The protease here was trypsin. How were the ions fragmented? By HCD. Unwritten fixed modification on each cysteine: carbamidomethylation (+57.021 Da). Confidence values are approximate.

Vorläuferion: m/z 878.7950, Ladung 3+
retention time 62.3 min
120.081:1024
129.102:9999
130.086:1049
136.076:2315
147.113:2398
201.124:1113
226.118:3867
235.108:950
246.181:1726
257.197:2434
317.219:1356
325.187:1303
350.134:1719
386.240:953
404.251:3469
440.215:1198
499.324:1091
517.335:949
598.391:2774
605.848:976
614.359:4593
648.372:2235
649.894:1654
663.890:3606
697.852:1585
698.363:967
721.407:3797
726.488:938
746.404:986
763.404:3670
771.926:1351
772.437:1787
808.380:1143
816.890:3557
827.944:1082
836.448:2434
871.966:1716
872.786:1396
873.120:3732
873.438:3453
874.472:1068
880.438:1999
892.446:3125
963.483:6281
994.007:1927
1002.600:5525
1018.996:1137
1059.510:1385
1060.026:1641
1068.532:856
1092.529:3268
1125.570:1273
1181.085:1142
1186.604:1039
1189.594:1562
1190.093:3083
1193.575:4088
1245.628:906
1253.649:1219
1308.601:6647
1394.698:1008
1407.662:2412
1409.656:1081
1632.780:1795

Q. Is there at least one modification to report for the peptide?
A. Nope.

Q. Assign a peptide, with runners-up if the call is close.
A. KKEIVKFEPQVDTEAEDMISAVK
ID confidence: high, 99%

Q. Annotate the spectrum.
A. {"120.081": "immonium F", "129.102": "b2 2+", "130.086": "y1-NH3", "147.113": "y1", "201.124": "int IS", "226.118": "int PQ", "246.181": "y2", "257.197": "b2", "317.219": "y3", "325.187": "int PQV", "386.240": "b3", "404.251": "y4", "440.215": "int PQVD", "499.324": "b4", "517.335": "y5", "598.391": "b5", "605.848": "b10-NH3 2+", "614.359": "b10 2+", "648.372": "y6", "663.890": "b11 2+", "721.407": "b12 2+", "726.488": "b6", "763.404": "y7", "771.926": "b13 2+", "808.380": "y15-NH3 2+", "816.890": "y15 2+", "827.944": "b14-NH3 2+", "836.448": "b14 2+", "871.966": "b15 2+", "872.786": "parent-H2O 3+", "873.120": "parent-NH3 3+", "892.446": "y8", "963.483": "y9", "994.007": "b17 2+", "1002.600": "b8", "1018.996": "y18 2+", "1060.026": "y19-NH3 2+", "1068.532": "y19 2+", "1092.529": "y10", "1181.085": "y21-NH3 2+", "1189.594": "y21 2+", "1190.093": "y21 2+ iso1", "1193.575": "y11", "1253.649": "y22 2+", "1308.601": "y12", "1407.662": "y13", "1632.780": "y15"}

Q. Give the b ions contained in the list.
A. b2, b3, b4, b5, b6, b8, b10, b11, b12, b13, b14, b15 and b17.

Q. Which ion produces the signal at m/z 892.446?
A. The ion y8 accounts for m/z 892.446: the last 8 residues (EDMISAVK), charge 1+.

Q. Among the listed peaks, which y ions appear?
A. y1, y2, y3, y4, y5, y6, y7, y8, y9, y10, y11, y12, y13, y15, y18, y19, y21 and y22.